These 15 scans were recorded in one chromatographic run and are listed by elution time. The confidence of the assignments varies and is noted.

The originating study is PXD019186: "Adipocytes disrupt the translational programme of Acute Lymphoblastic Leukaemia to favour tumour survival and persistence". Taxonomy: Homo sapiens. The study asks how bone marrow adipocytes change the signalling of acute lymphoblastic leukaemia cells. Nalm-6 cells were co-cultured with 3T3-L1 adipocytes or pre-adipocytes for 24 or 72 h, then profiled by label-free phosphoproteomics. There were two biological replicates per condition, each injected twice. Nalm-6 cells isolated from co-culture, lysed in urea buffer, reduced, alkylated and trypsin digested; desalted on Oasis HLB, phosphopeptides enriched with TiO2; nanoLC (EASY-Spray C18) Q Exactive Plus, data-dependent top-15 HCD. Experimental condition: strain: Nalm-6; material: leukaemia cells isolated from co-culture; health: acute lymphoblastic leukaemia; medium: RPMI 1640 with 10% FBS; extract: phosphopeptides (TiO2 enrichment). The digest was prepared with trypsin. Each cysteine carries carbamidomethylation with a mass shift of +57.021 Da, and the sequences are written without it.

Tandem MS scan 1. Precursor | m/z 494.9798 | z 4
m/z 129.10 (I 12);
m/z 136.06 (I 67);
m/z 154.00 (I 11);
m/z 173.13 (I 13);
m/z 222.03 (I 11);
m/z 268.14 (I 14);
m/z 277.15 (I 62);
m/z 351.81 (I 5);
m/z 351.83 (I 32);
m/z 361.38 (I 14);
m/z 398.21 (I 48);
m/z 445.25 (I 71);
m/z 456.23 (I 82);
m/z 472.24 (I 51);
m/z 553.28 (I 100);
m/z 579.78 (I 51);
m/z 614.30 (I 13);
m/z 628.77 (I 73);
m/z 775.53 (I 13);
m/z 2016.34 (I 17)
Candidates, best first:
1) HASSSPES[Phospho]PKPAPAPGSHR (25%)
2) HASSS[Phospho]PESPKPAPAPGSHR (25%)
3) HAS[Phospho]SSPESPKPAPAPGSHR (5%)
Fragment ions under the best match:
a3: 268.14
y5²⁺: 277.15
y4: 456.23
y5: 553.28
b12-H3PO4²⁺: 579.78
b12²⁺: 628.77

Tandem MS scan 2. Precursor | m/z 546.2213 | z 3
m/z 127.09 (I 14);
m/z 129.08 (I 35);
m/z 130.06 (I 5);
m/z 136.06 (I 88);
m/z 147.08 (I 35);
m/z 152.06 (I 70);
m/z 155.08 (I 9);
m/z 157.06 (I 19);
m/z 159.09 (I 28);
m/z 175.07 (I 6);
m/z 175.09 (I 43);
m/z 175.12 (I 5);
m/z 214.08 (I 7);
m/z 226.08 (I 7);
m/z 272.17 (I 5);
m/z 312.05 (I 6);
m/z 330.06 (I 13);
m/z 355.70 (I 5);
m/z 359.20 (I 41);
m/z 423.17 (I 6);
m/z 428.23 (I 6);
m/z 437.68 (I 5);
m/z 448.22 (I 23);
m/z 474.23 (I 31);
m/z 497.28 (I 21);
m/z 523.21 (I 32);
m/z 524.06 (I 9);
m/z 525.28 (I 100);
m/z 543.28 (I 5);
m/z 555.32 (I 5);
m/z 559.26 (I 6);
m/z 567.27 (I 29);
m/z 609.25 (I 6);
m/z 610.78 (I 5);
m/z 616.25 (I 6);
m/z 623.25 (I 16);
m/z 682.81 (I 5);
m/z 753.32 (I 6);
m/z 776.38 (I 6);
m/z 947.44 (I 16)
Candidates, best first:
1) SSSGSWGNGGHPS[Phospho]PSR (98%)
Molecular formula: C63H94N23O27P; Precursor mass error: -0.4 ppm; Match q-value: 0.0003; Organism: Homo sapiens
Fragment ions:
a2: 147.08
b2-H2O: 157.06
imm W: 159.09
b2: 175.07
y1: 175.12
y3: 359.20
y4-H3PO4: 428.23
y8²⁺: 437.68
y10-H3PO4²⁺: 474.23
y10²⁺: 523.21
y5-H3PO4: 525.28
y11-H3PO4²⁺: 567.27
y12-H3PO4²⁺: 610.78
y11²⁺: 616.25
y5: 623.25
y14-H3PO4²⁺: 682.81
y8-H3PO4: 776.38
y10-H3PO4: 947.44

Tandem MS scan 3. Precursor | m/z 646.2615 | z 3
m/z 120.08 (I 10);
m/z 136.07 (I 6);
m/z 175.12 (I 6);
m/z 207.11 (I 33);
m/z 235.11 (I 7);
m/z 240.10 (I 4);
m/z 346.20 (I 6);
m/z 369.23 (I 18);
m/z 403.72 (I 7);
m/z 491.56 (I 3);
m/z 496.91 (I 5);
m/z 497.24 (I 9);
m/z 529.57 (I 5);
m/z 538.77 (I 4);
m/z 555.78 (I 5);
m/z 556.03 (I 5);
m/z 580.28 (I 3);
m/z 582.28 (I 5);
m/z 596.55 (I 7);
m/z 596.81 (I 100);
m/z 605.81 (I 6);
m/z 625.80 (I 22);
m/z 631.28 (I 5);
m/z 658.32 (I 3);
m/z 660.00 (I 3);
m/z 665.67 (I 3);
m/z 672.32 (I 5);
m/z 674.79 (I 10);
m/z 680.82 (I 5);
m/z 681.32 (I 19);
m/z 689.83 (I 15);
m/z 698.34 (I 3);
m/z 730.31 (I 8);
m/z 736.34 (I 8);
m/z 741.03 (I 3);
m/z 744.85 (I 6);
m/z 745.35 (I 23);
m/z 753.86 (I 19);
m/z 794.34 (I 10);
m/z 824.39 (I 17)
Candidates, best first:
1) SFQQSS[Phospho]LSRDS[Phospho]QGHGR (35%)
2) SFQQSSLS[Phospho]RDS[Phospho]QGHGR (25%)
3) SFQQSS[Phospho]LS[Phospho]RDSQGHGR (20%)
Fragment ions under the best match:
imm F: 120.08
y1: 175.12
a2: 207.11
b2: 235.11
y11-H3PO4²⁺: 631.28
y12-H3PO4²⁺: 674.79

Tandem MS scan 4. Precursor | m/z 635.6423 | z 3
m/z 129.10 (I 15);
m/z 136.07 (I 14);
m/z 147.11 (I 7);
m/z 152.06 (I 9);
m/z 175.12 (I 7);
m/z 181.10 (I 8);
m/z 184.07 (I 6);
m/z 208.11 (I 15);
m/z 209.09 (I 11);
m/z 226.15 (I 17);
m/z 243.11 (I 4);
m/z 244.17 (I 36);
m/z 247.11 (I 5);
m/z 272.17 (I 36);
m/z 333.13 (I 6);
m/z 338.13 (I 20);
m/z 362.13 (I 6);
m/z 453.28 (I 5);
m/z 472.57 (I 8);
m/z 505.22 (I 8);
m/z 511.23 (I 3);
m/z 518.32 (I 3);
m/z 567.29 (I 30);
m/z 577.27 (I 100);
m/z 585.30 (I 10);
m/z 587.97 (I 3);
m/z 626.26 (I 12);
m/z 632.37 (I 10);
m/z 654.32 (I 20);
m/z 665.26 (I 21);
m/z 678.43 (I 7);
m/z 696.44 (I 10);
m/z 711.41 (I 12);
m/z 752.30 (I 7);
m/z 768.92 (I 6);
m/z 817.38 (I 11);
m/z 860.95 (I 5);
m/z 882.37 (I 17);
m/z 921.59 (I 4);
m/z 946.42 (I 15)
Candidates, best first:
1) NS[Phospho]SDSAIDNPKPNKLPK (85%)
2) NSS[Phospho]DSAIDNPKPNKLPK (15%)
Molecular formula: C77H130N23O31P; Precursor mass error: +0.5 ppm; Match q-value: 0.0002; Organism: Homo sapiens
Fragment ions under the best match:
y1-H2O: 129.10
y1: 147.11
b2-H3PO4: 184.07
y2-H2O: 226.15
y2: 244.17
y9²⁺: 518.32
y11²⁺: 632.37
y6: 696.44
y13²⁺: 711.41
y14²⁺: 768.92
y8: 921.59

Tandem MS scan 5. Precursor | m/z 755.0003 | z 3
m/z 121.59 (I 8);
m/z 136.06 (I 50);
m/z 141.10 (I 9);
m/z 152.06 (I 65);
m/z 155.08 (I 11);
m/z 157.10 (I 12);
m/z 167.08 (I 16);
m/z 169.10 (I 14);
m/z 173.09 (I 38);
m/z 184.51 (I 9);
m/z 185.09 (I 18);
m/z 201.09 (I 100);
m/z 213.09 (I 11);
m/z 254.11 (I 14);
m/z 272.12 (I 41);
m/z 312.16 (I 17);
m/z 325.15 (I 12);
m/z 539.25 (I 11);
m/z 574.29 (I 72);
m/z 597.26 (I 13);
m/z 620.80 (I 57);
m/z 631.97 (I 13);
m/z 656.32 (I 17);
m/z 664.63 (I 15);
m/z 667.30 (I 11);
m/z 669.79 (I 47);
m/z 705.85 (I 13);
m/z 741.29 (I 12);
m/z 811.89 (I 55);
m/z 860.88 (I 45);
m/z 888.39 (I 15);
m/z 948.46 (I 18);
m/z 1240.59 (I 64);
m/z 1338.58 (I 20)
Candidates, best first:
1) AEAPSSPDVAPAGKEDS[Phospho]PSASGR (90%)
Molecular formula: C89H144N27O40P; Precursor mass error: -0.5 ppm; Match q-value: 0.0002; Organism: Homo sapiens
Fragment ions:
int. AP-CO: 141.10
int. PS-CO: 157.10
int. PS-H2O: 167.08
int. AP: 169.10
a2: 173.09
int. PS: 185.09
b2: 201.09
int. PD: 213.09
b3-H2O: 254.11
b3: 272.12
int. PDV: 312.16
y6: 574.29
y13-H3PO4²⁺: 620.80
y14-H3PO4²⁺: 656.32
y20³⁺: 664.63
y13²⁺: 669.79
y15-H3PO4²⁺: 705.85
y7: 741.29
y17-H3PO4²⁺: 811.89
y17²⁺: 860.88
y13-H3PO4: 1240.59
y13: 1338.58

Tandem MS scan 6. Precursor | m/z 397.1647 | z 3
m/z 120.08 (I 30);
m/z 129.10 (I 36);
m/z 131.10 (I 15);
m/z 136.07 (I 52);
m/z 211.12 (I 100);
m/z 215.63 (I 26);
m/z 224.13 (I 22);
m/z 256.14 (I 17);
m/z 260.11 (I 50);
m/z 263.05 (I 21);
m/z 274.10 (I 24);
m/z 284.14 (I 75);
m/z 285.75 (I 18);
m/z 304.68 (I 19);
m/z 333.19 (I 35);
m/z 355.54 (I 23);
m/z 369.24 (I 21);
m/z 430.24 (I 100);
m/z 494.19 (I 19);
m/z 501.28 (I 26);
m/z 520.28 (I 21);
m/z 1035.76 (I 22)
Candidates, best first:
1) S[Phospho]RTS[Phospho]PAPWK (50%)
2) SRT[Phospho]S[Phospho]PAPWK (35%)
3) S[Phospho]RT[Phospho]SPAPWK (5%)
Organism: Homo sapiens
Fragment ions under the best match:
y1-H2O: 129.10
y3²⁺: 215.63
y2: 333.19
y3: 430.24
y4: 501.28

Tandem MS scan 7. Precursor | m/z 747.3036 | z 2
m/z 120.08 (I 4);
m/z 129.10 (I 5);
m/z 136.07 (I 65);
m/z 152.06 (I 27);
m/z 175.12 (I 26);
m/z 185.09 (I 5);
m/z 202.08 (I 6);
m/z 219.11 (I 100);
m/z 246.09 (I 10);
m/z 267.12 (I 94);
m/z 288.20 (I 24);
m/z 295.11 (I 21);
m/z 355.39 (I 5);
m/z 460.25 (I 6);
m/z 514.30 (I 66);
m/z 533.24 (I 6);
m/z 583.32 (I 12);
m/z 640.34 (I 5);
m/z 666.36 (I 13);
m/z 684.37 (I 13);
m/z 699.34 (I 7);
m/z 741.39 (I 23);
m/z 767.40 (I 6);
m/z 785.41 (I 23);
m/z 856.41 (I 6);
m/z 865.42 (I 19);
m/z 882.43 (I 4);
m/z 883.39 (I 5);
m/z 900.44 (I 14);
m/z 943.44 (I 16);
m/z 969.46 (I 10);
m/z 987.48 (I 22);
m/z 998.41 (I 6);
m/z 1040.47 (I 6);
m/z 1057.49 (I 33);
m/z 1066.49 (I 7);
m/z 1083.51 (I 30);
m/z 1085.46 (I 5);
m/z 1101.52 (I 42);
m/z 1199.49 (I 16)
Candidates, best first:
1) YMNSDTTS[Phospho]PELR (98%)
Molecular formula: C58H93N16O26PS; Precursor mass error: +1.4 ppm; Organism: Homo sapiens
Fragment ions:
imm Y: 136.07
y1: 175.12
int. NS: 202.08
int. MN: 246.09
a2: 267.12
y2: 288.20
b2: 295.11
y4: 514.30
y5-H3PO4: 583.32
y6-H3PO4: 684.37
y7-H3PO4: 785.41
y7: 883.39
y8-H3PO4: 900.44
y9-H3PO4: 987.48
y8: 998.41
y9: 1085.46
y10-H3PO4: 1101.52
y10: 1199.49

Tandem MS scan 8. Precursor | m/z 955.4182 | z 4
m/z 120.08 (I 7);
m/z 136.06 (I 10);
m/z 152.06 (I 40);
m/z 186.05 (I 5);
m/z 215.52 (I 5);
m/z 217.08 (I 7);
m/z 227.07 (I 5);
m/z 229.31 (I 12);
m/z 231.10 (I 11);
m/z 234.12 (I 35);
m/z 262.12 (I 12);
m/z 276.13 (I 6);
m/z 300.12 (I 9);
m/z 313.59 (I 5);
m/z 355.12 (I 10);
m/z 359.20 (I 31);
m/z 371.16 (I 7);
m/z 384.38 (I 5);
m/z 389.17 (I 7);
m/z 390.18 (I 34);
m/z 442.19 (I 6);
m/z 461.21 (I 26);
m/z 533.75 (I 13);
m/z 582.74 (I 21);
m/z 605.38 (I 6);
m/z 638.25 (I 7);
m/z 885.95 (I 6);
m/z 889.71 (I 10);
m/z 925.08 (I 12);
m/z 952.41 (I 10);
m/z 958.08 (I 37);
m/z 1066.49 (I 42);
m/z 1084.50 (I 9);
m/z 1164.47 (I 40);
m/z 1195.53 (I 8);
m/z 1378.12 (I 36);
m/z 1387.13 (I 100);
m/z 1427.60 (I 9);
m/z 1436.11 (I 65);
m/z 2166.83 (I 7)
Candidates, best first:
1) NFQAATESVPNSGNIHNGSLEQTEEPETSSHS[Phospho]PSR (40%)
2) NFQAATESVPNSGNIHNGSLEQTEEPETSS[Phospho]HSPSR (10%)
3) NFQAATESVPNSGNIHNGSLEQTEEPETS[Phospho]SHSPSR (10%)
Fragment ions under the best match:
imm F: 120.08
int. ES: 217.08
int. TE: 231.10
a2: 234.12
b2: 262.12
int. FQ: 276.13
y3: 359.20
int. ATES: 389.17
b3: 390.18
b4: 461.21
y10-H3PO4²⁺: 533.75
y10²⁺: 582.74
y11-H2O²⁺: 638.25
y10-H3PO4: 1066.49
b21²⁺: 1084.50
y10: 1164.47
y11-H3PO4: 1195.53
y26-H3PO4²⁺: 1387.13
y26-NH3²⁺: 1427.60
y26²⁺: 1436.11

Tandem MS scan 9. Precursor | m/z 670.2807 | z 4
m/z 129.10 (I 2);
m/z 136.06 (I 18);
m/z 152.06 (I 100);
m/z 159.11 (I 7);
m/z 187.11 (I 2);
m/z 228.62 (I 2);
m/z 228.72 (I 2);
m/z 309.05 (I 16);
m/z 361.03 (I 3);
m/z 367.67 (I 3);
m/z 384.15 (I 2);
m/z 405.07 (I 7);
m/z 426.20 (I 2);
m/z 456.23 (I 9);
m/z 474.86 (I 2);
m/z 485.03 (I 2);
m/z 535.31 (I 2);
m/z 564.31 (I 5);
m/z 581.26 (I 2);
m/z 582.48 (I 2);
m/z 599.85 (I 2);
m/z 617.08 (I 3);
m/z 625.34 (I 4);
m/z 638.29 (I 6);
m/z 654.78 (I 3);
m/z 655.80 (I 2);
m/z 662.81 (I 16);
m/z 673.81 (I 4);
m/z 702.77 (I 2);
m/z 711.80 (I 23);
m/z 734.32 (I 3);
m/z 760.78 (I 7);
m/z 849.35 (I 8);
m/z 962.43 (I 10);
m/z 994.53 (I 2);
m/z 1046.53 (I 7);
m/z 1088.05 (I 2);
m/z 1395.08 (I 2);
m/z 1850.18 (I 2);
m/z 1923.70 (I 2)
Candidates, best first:
1) RDS[Phospho]FDDRGPS[Phospho]LNPVLDYDHGSR (90%)
Molecular formula: C106H162N34O44P2; Precursor mass error: -0.8 ppm; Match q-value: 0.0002; Organism: Homo sapiens
Fragment ions:
y4²⁺: 228.62
y6²⁺: 367.67
y4: 456.23
b12-H3PO4²⁺: 711.80
y6: 734.32
b12²⁺: 760.78
y7: 849.35
y8: 962.43

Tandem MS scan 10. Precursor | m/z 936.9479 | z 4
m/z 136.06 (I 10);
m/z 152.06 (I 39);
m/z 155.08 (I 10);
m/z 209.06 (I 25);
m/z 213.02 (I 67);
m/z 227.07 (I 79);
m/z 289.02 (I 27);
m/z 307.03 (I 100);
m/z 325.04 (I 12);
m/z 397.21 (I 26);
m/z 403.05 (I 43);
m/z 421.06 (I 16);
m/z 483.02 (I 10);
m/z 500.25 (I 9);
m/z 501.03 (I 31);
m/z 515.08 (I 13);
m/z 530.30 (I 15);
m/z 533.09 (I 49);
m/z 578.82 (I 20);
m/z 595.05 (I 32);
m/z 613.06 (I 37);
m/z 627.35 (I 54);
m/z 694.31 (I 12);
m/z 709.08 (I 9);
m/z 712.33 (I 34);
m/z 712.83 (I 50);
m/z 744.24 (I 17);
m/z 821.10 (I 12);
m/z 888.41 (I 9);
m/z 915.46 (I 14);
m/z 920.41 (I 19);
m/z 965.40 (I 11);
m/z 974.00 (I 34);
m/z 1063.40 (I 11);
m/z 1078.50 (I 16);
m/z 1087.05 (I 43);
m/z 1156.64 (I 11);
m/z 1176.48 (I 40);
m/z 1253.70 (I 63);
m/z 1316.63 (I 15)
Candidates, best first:
1) S[Phospho]PSHSGEPFGLPGLEPEPGGPQAGEPPPPLAGDKPHK (50%)
2) SPSHS[Phospho]GEPFGLPGLEPEPGGPQAGEPPPPLAGDKPHK (5%)
Fragment ions under the best match:
y10²⁺: 530.30
y11²⁺: 578.82
y12²⁺: 627.35
b7-H2O: 744.24
b10-H3PO4: 965.40
y20²⁺: 974.00
b10: 1063.40
b11-H3PO4: 1078.50
y22²⁺: 1087.05
y11: 1156.64
b11: 1176.48
y12: 1253.70

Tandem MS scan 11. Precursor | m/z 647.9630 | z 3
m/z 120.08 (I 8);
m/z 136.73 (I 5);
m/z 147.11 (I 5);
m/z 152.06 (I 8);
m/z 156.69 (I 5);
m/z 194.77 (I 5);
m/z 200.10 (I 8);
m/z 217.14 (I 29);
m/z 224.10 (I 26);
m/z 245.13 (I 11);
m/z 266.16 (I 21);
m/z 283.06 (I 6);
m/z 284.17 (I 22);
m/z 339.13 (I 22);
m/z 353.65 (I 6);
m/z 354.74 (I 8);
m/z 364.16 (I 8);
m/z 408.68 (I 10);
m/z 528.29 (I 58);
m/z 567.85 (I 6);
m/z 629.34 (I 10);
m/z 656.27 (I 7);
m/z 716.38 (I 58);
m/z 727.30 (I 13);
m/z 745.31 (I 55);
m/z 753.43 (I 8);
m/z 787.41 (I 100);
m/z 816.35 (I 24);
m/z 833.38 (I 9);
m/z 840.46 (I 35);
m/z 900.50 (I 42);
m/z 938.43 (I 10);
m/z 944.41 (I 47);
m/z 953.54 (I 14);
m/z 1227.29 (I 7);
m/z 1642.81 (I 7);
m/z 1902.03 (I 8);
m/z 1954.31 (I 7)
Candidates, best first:
1) S[Phospho]PGDFTSAAQLASTPFHK (95%)
Molecular formula: C83H125N22O30P; Precursor mass error: +0.1 ppm; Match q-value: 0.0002; Organism: Homo sapiens
Fragment ions:
imm F: 120.08
y1: 147.11
int. AQ: 200.10
b3-H3PO4: 224.10
y2-H2O: 266.16
y2: 284.17
b4-H3PO4: 339.13
y4: 528.29
y5: 629.34
y6: 716.38
b8-H3PO4: 745.31
y7: 787.41
b9-H3PO4: 816.35
y8: 900.50
b10-H3PO4: 944.41

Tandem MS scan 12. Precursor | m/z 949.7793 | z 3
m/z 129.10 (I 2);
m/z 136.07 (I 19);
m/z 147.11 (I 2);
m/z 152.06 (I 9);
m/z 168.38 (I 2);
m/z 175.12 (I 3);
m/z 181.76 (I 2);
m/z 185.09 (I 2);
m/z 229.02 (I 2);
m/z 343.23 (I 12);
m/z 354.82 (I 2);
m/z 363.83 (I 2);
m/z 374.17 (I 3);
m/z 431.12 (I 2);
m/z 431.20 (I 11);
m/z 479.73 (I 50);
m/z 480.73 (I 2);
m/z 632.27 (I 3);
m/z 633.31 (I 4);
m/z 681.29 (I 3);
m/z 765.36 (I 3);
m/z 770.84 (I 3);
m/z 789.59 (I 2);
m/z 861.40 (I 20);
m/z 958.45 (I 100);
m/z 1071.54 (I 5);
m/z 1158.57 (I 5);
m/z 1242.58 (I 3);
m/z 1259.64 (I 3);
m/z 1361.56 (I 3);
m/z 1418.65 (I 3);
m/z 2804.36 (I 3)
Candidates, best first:
1) LSYPPHSVS[Phospho]PTDINTSLPPMSSFHR (70%)
2) LSYPPHSVSPT[Phospho]DINTSLPPMSSFHR (10%)
3) LSYPPHS[Phospho]VSPTDINTSLPPMSSFHR (5%)
Organism: Homo sapiens
Fragment ions under the best match:
imm Y: 136.07
y1: 175.12
y6-NH3²⁺: 374.17
y7²⁺: 431.20
y8²⁺: 479.73
y5: 633.31
b12²⁺: 681.29
y7: 861.40
y8: 958.45
y9: 1071.54
y10: 1158.57
y22²⁺: 1242.58
b12: 1361.56

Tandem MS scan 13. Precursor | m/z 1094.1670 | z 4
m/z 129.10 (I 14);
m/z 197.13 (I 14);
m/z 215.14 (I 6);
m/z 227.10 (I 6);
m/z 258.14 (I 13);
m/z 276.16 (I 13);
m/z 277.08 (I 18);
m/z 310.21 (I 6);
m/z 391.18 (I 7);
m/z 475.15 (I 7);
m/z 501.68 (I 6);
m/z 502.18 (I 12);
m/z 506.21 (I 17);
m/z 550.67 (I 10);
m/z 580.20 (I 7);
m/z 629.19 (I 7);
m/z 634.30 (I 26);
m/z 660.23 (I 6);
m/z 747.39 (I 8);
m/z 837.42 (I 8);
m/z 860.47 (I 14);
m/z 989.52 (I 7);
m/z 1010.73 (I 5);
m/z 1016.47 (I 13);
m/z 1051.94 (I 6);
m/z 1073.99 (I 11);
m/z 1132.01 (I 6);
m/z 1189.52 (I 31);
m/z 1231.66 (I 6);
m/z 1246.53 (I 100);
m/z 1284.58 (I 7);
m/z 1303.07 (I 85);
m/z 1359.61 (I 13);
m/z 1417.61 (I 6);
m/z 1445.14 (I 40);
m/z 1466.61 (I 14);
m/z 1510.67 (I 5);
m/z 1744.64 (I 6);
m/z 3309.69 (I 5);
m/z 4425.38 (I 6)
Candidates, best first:
1) M[Oxidation]ES[Phospho]EGGADDS[Phospho]AEEGDLLDDDDNEDRGDDQLELIKDDEK (90%)
Molecular formula: C165H259N45O88P2S; Precursor mass error: +0.4 ppm; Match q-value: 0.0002; Organism: Homo sapiens
Fragment ions:
y1-H2O: 129.10
y2-H2O: 258.14
y2: 276.16
b2: 277.08
y3: 391.18
b4-H3PO4: 475.15
y4: 506.21
y5: 634.30
b7-H3PO4: 660.23
y6: 747.39
y14²⁺: 837.42
y7: 860.47
y8: 989.52
y17²⁺: 1016.47
y18²⁺: 1073.99
y21²⁺: 1246.53
y22²⁺: 1303.07
y23²⁺: 1359.61

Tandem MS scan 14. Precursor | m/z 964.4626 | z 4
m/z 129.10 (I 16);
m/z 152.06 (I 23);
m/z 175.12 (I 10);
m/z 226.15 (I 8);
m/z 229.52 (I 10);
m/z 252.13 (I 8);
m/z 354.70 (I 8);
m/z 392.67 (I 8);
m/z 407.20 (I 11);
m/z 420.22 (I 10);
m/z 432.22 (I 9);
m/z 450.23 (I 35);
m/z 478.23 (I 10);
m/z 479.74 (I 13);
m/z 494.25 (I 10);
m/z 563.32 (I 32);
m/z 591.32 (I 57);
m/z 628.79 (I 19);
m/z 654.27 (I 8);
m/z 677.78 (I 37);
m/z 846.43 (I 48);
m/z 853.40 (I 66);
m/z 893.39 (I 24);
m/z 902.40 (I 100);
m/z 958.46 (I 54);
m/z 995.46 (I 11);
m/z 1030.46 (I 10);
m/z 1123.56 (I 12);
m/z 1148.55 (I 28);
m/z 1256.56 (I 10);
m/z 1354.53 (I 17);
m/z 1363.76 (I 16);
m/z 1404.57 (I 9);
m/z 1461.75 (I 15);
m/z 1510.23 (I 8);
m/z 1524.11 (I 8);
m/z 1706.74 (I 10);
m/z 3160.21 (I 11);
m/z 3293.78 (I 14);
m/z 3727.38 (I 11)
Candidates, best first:
1) KPPGT[Phospho]PPPSALPLGAPPPDALPPGPTPEDS[Phospho]PSLETGSR (40%)
2) KPPGTPPPS[Phospho]ALPLGAPPPDALPPGPTPEDS[Phospho]PSLETGSR (15%)
Fragment ions under the best match:
y1: 175.12
b2: 226.15
int. PPG: 252.13
int. PPPD: 407.20
y4: 420.22
int. PPPSA: 450.23
int. PPPDA: 478.23
int. PPPSAL: 563.32
int. PPPDAL: 591.32
y12-H3PO4²⁺: 628.79
y12²⁺: 677.78
y8: 846.43
y17-H3PO4²⁺: 853.40
y17-H2O²⁺: 893.39
y17²⁺: 902.40
b11: 1123.56
y23-H3PO4²⁺: 1148.55
y12-H3PO4: 1256.56
b15-H3PO4: 1363.76
b15: 1461.75
y16: 1706.74

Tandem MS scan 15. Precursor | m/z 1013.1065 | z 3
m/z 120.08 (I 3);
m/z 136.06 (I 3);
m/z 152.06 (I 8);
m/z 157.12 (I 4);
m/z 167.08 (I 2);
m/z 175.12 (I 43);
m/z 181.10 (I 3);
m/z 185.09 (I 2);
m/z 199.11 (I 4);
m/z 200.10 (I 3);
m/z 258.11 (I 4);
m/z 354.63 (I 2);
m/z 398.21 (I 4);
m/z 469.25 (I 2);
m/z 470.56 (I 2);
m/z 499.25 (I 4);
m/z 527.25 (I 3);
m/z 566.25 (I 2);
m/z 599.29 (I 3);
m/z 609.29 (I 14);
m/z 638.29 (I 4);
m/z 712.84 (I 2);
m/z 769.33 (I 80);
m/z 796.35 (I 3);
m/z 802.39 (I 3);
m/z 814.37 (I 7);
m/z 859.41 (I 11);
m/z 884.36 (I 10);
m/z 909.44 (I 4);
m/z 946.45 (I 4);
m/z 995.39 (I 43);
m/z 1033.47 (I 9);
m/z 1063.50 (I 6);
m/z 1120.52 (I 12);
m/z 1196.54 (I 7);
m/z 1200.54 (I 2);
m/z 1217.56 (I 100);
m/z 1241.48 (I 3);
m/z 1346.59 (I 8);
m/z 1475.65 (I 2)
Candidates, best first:
1) AIGSGESET[Phospho]PPSTPTAQEPSSSGGFEFFR (45%)
2) AIGS[Phospho]GESETPPSTPTAQEPSSSGGFEFFR (20%)
3) AIGSGES[Phospho]ETPPSTPTAQEPSSSGGFEFFR (20%)
Organism: Homo sapiens
Fragment ions under the best match:
imm F: 120.08
int. PS-H2O: 167.08
y1: 175.12
int. TP-H2O: 181.10
int. PS: 185.09
int. TP: 199.11
int. AQ: 200.10
int. QE: 258.11
int. PTAQ: 398.21
y3: 469.25
int. PTAQE: 527.25
y11²⁺: 609.29
y6: 802.39
b9-H3PO4: 814.37
y7: 859.41
y8: 946.45
y9: 1033.47
y20²⁺: 1063.50
y10: 1120.52
b13-H3PO4: 1196.54
y11-NH3: 1200.54
y11: 1217.56
y12: 1346.59